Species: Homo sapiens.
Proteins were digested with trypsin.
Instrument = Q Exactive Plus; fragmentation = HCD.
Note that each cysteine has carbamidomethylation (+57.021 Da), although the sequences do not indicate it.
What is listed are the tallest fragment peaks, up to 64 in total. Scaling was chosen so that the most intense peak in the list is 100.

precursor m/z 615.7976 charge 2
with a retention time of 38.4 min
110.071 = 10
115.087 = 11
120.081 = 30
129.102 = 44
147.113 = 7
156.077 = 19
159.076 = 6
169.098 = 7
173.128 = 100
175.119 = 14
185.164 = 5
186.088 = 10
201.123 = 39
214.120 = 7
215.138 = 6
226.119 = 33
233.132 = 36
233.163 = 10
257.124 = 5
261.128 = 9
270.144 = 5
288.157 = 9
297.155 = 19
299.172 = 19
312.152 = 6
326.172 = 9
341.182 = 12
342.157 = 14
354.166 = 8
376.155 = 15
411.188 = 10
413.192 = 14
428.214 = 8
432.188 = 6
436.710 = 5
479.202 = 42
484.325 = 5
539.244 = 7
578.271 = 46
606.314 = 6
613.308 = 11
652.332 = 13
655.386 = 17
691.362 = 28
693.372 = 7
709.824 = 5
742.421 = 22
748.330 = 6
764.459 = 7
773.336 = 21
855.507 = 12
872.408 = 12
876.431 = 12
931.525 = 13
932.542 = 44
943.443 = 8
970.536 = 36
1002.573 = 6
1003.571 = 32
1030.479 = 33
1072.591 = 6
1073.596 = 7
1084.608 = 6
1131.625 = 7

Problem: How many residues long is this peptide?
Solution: 11 residues in total.

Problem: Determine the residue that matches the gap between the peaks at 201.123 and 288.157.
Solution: Gap 87.034: serine (S), residue mass 87.032.

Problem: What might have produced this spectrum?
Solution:
1) TVSAVCSLAWH: 0.99

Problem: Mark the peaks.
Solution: Imm-H = 110.071, y1 = 156.077, a2 = 173.128, b2 = 201.123, b3-H2O = 270.144, b3 = 288.157, b4-H2O = 341.182, y2 = 342.157, y3 = 413.192, internal-CSLA = 432.188, y7 2+ = 436.710, y5 = 613.308, y6 = 773.336, y7 = 872.408, y8 = 943.443, y9 = 1030.479

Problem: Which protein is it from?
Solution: Lysine-specific demethylase 9 (RSBN1, Q5VWQ0), residues 688 to 698; the same sequence is also encoded elsewhere (other genes: 1).